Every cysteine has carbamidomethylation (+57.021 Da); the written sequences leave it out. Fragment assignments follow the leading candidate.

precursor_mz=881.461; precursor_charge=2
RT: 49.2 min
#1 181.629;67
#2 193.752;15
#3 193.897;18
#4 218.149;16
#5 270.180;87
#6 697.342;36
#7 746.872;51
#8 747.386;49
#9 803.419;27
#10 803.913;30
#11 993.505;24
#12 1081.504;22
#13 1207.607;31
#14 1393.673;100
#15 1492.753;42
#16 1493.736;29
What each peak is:
- y2 +AK, 218.149
- y8, 993.505
- y10 +DV, 1207.607
- y12 +GE, 1393.673
- y12^2, 697.342
- y13 +V, 1492.753
- y13^2, 746.872
- y14^2 +I, 803.419
- b3 +GVI, 270.180
- y14^2 isotope, 803.913
Ranking:
1) GVIVGEDVHNLFTYAK (90%)
Modified residues: none
Explained intensity: 69%
Bonds covered: 6 of 15
Source protein: Fructose-bisphosphate aldolase (FBA1, P14540)
Residues: 12-27
Measured neutral mass: 1760.907 Da
Termini: one end was not made by the enzyme

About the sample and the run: Sample origin: Saccharomyces cerevisiae. Recorded for this sample: strain: BY4741; material: isolated vacuoles; genotype: vps35 deletion; time: stationary phase. The digestion used trypsin. Instrument: Orbitrap Eclipse; fragmentation: HCD.